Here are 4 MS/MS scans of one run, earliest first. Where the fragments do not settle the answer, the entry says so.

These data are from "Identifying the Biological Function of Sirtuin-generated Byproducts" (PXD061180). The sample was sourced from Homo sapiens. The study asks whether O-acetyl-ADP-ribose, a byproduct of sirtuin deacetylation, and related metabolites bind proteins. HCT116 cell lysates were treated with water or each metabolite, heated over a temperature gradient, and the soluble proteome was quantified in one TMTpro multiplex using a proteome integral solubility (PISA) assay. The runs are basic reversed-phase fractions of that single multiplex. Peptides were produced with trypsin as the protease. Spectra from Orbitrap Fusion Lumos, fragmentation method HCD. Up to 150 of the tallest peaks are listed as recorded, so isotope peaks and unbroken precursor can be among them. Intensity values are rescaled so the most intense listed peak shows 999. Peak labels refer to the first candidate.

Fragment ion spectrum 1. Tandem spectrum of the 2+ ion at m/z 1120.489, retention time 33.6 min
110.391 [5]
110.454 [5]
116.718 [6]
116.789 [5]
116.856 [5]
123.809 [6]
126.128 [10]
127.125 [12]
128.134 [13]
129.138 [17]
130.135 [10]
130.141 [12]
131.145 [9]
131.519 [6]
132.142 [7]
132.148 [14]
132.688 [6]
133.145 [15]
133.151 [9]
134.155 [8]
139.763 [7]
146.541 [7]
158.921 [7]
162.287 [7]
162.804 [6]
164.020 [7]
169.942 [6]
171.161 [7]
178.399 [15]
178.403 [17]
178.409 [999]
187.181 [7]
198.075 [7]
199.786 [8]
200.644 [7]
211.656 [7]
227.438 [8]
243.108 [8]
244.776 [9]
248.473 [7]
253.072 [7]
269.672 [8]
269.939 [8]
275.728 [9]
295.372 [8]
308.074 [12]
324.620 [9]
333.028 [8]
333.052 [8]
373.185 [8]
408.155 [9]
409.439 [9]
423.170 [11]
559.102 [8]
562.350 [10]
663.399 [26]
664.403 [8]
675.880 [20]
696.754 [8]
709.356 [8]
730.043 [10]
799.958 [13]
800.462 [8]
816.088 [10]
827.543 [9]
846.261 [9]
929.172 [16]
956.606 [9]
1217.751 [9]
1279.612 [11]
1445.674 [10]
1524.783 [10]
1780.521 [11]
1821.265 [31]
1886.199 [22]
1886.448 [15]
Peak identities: no ion series assigned
Top hit: unassigned

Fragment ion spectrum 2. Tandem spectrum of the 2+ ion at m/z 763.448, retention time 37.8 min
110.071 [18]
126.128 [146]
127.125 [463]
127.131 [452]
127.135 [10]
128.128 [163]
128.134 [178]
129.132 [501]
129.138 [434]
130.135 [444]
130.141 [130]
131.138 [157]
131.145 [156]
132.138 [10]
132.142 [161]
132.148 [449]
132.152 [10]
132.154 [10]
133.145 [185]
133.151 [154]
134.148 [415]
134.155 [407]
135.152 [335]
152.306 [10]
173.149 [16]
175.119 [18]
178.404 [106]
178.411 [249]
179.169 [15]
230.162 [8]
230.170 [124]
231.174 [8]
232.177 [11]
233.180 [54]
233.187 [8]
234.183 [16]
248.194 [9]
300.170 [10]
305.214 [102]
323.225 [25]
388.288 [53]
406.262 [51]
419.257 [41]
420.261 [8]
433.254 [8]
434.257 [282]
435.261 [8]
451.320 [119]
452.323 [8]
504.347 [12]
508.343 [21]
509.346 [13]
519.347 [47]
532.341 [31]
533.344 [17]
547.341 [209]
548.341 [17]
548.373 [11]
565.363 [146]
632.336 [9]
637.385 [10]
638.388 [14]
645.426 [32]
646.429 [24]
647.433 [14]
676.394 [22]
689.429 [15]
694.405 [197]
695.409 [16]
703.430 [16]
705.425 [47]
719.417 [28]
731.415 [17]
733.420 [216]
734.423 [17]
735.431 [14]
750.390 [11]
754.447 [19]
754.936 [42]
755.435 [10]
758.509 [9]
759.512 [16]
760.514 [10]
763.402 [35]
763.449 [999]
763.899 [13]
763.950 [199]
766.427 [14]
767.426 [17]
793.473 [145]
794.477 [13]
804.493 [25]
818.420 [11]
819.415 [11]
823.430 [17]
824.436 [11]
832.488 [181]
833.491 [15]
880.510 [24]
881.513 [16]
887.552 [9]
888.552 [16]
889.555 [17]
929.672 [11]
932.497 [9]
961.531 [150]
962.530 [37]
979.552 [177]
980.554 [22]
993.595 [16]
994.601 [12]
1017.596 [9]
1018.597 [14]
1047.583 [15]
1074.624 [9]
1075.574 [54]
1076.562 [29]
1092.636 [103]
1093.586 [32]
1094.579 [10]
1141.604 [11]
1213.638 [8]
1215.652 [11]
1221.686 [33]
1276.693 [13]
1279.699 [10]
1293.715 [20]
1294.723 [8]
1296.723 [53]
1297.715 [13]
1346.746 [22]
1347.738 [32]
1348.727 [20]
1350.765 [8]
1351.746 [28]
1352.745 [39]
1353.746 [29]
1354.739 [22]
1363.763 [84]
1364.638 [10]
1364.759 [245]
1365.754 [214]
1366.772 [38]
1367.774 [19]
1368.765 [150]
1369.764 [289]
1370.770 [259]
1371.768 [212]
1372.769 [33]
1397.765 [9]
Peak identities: y1 451.320, y2 565.363, y3 694.405, y5 979.552, y6 1092.636, b1 434.257, b2 547.341, b4 832.488, b5 961.531, b6 1075.574, y3-18 676.394, y6-18 1074.624, a1 406.262, a2 519.347, a4 804.493, a6 1047.583, p-18^2 754.447, p-17^2 754.936, p^2 763.449, whole tag 305.214, reporter 126.128, reporter 127.125, reporter 127.131, reporter 127.135, reporter 128.128, reporter 128.134, reporter 129.132, reporter 129.138, reporter 130.135, reporter 130.141, reporter 131.138, reporter 131.145, reporter 132.138, reporter 132.142, reporter 132.148, reporter 132.152, reporter 132.154, reporter 133.145, reporter 133.151, reporter 134.148, reporter 134.155, reporter 135.152, b1 13C 435.261, y1 13C 452.323, b2 13C 548.341, y3 13C 695.409, p-17^2 13C 755.435, p^2 13C 763.950, b4 13C 833.491, b5 13C 962.530, y5 13C 980.554
Top hit: [TMTpro]-EIREENK[TMTpro]
Est. probability: 65%
Likely also present: [TMTpro]-NIILEEGK[TMTpro] [z=2] - y2 508.343, b2 532.341, y3 637.385, b3 645.426, b4 758.509, y4 766.427, b5 887.552

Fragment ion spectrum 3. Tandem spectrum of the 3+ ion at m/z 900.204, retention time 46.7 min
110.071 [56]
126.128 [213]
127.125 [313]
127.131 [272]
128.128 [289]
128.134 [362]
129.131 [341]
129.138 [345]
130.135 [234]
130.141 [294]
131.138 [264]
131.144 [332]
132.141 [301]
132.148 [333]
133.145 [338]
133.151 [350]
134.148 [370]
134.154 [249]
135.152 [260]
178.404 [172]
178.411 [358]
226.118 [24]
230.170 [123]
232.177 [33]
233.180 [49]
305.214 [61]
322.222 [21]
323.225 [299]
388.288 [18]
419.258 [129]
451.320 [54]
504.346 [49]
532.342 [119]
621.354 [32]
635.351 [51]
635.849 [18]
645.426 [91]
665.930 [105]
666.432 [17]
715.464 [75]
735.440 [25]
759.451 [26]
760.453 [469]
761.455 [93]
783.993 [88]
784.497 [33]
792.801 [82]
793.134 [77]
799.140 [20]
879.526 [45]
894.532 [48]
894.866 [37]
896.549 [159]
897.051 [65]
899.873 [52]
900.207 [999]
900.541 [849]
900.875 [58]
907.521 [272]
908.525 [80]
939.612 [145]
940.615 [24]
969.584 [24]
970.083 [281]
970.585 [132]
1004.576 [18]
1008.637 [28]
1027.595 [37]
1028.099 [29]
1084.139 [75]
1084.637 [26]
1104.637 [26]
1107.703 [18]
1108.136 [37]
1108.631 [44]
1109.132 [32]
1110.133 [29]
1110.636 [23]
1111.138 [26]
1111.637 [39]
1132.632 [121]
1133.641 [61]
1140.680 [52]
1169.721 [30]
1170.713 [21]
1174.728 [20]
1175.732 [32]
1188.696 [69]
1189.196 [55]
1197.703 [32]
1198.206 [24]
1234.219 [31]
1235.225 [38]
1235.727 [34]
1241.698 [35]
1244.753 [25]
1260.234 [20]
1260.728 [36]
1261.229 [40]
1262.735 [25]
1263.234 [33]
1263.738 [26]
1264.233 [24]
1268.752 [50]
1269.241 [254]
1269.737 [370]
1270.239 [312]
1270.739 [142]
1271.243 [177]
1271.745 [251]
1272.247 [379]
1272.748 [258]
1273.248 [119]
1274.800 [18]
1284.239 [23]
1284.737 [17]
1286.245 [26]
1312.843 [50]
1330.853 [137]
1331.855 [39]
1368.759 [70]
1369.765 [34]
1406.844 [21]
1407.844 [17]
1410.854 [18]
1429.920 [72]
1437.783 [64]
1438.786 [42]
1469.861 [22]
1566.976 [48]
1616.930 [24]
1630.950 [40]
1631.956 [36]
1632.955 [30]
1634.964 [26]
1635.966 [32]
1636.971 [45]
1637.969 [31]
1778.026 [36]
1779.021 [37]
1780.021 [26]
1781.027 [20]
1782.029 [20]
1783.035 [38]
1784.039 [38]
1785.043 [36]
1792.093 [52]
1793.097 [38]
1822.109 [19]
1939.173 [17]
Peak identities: no ion series assigned
Top hit: no reliable match

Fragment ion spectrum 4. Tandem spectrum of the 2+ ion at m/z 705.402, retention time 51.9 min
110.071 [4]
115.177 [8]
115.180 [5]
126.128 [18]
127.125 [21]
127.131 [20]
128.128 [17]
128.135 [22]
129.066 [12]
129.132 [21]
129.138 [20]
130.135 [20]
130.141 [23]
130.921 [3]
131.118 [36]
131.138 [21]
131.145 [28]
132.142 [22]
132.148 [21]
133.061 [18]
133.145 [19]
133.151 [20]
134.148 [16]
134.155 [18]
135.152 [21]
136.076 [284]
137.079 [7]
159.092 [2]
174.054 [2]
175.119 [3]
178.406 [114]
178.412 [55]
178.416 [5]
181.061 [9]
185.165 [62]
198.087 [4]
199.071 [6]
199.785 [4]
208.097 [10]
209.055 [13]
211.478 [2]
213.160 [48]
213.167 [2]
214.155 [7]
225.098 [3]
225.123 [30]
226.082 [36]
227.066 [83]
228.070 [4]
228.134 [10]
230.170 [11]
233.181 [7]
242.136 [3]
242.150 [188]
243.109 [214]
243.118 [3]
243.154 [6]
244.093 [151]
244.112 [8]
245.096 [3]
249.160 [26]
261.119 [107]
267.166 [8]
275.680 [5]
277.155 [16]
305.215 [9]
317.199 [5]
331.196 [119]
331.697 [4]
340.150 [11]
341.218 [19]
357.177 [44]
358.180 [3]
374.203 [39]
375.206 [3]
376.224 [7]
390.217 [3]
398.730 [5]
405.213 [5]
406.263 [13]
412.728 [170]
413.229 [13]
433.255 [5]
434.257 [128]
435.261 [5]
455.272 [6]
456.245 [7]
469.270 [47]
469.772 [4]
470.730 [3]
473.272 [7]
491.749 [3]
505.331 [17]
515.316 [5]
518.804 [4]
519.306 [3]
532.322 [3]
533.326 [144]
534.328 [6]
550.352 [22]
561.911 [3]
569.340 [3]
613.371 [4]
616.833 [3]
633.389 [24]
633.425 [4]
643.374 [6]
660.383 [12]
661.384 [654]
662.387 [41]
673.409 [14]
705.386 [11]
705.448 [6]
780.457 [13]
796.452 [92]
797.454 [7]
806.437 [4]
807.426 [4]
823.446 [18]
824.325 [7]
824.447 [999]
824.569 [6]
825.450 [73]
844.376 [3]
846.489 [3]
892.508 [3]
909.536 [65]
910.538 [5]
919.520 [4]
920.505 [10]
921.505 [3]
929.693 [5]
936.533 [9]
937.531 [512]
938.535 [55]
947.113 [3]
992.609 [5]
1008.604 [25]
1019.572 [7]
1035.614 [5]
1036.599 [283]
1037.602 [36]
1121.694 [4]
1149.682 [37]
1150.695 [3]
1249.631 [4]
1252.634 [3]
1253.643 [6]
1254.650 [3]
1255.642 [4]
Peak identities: no ion series assigned
Top hit: none found